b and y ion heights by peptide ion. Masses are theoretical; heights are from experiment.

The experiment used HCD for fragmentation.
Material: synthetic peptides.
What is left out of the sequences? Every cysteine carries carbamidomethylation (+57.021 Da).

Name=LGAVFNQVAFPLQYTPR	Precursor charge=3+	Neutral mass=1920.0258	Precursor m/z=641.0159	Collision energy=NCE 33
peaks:
171.11=123 [b2]
175.12=999 [y1]
242.15=794 [b3]
272.17=303 [y2]
373.22=104 [y3]
437.74=124 [y7^2+]
536.28=241 [y4]
664.34=382 [y5]
730.39=120 [b7]
777.43=166 [y6]
874.48=487 [y7]
1021.55=85 [y8]
1092.58=221 [y9]

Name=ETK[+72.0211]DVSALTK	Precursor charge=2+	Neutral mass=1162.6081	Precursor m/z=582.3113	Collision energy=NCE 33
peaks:
147.11=244 [y1]
231.10=98 [b2]
248.16=439 [y2]
361.24=173 [y3]
431.21=17 [b3]
432.28=171 [y4]
467.27=218 [y8^2+]
517.79=62 [y9^2+]
519.31=644 [y5]
618.38=380 [y6]
733.41=999 [y7]
933.53=274 [y8]

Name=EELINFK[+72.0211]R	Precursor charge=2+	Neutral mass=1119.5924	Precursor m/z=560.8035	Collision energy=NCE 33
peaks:
175.12=136 [y1]
259.09=306 [b2]
372.18=80 [b3]
375.24=71 [y2]
485.26=4 [b4]
522.30=209 [y3]
636.35=999 [y4]
749.43=497 [y5]
862.51=307 [y6]
991.56=21 [y7]

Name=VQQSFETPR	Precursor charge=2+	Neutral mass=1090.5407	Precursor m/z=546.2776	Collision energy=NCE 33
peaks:
175.12=70 [y1]
228.13=344 [b2]
272.17=128 [y2]
325.17=14 [y5^2+]
356.19=54 [b3]
368.68=4 [y6^2+]
373.22=166 [y3]
432.71=4 [y7^2+]
443.22=10 [b4]
496.74=7 [y8^2+]
502.26=148 [y4]
649.33=174 [y5]
736.36=519 [y6]
820.38=40 [b7]
864.42=999 [y7]
992.48=33 [y8]

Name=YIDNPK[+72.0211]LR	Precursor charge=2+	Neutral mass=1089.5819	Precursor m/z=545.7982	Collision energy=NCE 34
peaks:
175.12=184 [y1]
277.15=79 [b2]
288.20=92 [y2]
293.19=50 [y4^2+]
392.18=50 [b3]
488.32=28 [y3]
506.22=7 [b4]
585.37=413 [y4]
699.41=386 [y5]
814.44=999 [y6]
927.53=126 [y7]

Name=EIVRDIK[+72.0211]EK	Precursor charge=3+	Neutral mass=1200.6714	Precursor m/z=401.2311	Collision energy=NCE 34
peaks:
147.11=476 [y1]
243.13=30 [b2]
276.16=356 [y2]
342.20=17 [b3]
430.75=806 [y6^2+]
476.27=999 [y3]
480.28=797 [y7^2+]
536.82=80 [y8^2+]
589.36=84 [y4]
613.33=28 [b5]
704.38=137 [y5]
860.48=13 [y6]
926.53=22 [b7]

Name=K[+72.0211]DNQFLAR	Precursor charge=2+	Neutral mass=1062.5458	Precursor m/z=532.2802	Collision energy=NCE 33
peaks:
175.12=999 [y1]
246.16=390 [y2]
316.15=243 [b2]
359.24=619 [y3]
430.19=192 [b3]
506.31=427 [y4]
558.25=88 [b4]
634.37=260 [y5]
748.41=798 [y6]
863.44=807 [y7]

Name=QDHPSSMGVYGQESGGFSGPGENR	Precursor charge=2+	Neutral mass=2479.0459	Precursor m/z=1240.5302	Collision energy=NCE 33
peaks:
175.12=474 [y1]
244.09=103 [b2]
289.16=505 [y2]
381.15=899 [b3]
475.23=64 [y4]
565.24=70 [b5]
572.28=237 [y5]
629.30=493 [y6]
652.27=84 [b6]
716.33=383 [y7]
783.31=149 [b7]
840.33=116 [b8]
863.40=176 [y8]
920.42=254 [y9]
939.40=157 [b9]
977.44=259 [y10]
1050.46=354 [y21^2+]
1064.48=768 [y11]
1102.46=108 [b10]
1118.99=440 [y22^2+]
1193.52=334 [y12]
1321.58=165 [y13]
1378.60=934 [y14]
1541.66=999 [y15]
1640.73=169 [y16]
1697.75=564 [y17]
1828.79=299 [y18]
1915.82=173 [y19]

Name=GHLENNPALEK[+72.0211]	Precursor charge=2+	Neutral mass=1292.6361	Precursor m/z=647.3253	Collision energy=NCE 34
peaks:
110.07=143 [Imm-H]
195.09=999 [b2]
308.17=263 [b3]
333.15=17 [b6^2+]
348.18=190 [y2]
381.68=63 [b7^2+]
417.20=34 [b8^2+]
437.21=73 [b4]
461.26=117 [y3]
532.30=28 [y4]
538.26=12 [b10^2+]
551.26=56 [b5]
618.81=71 [y10^2+]
629.35=223 [y5]
665.30=263 [b6]
743.39=51 [y6]
762.35=18 [b7]
833.39=119 [b8]
857.44=115 [y7]
946.47=126 [b9]
986.48=284 [y8]
1099.56=384 [y9]